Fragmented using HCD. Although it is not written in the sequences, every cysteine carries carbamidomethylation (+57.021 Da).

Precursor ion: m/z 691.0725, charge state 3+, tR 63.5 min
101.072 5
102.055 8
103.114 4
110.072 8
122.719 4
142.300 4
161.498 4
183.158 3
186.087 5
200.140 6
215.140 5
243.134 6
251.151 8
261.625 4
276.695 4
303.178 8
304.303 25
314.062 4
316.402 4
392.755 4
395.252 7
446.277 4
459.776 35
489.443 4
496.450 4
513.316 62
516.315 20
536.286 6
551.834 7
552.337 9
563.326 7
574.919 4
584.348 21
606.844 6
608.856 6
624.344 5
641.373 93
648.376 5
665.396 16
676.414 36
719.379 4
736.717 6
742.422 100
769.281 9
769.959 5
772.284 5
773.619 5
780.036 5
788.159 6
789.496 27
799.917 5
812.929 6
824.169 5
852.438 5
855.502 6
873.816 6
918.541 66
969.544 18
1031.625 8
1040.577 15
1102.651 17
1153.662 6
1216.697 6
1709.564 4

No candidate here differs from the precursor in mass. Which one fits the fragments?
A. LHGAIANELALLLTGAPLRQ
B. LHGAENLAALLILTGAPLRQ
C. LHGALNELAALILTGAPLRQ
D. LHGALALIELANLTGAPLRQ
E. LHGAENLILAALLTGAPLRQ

D
How many b and y ions does each candidate match? 11 for A, 10 for B, 10 for C, 23 for D and 10 for E.

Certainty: 99%
Assignments:
| m/z | ion |
|---|---|
| 101.072 | Imm-Q |
| 102.055 | Imm-E |
| 110.072 | Imm-H |
| 186.087 | internal-AN |
| 215.140 | internal-LT |
| 243.134 | internal-IE |
| 251.151 | b2 |
| 303.178 | y2 |
| 395.252 | b8^2 |
| 459.776 | b9^2 |
| 513.316 | y4 |
| 516.315 | b10^2 |
| 551.834 | b11^2 |
| 552.337 | b11^2 13C |
| 563.326 | b6 |
| 584.348 | y5 |
| 608.856 | b12^2 |
| 624.344 | y6-NH3 |
| 641.373 | y6 |
| 665.396 | b13^2 |
| 676.414 | b7 |
| 742.422 | y7 |
| 789.496 | b8 |
| 855.502 | y8 |
| 918.541 | b9 |
| 969.544 | y9 |
| 1031.625 | b10 |
| 1040.577 | y10 |
| 1102.651 | b11 |
| 1153.662 | y11 |
| 1216.697 | b12 |